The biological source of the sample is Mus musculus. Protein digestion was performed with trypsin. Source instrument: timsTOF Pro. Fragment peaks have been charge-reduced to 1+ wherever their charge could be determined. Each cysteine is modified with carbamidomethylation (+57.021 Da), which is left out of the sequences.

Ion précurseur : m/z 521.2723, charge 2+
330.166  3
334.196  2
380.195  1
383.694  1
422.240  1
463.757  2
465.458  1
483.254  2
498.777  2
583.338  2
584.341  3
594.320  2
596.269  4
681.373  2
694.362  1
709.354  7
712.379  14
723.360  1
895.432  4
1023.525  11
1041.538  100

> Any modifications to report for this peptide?
Modified: yes (hydroxyisobutyrylation on K2).

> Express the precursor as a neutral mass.
It is 1040.530 Da, since (m/z − 1.00728) × 2 gives that value.

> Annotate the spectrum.
583.338 -> y4, 712.379 -> y5, 463.757 -> y6^2, 330.166 -> b2, 596.269 -> b4, 709.354 -> b5, 895.432 -> b6, 694.362 -> y5-H2O, 1041.538 -> precursor, 380.195 -> internal EHL

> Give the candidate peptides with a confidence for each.
DK[hydroxyisobutyryl]EHLWK, probability 90%

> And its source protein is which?
NADPH--cytochrome P450 reductase (Por, P37040), residues 612 to 618.

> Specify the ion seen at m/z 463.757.
The ion y6^2 gives the peak at m/z 463.757; it corresponds to the last 6 residues (KEHLWK), charge 2+.

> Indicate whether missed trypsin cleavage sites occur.
Missed sites: 0.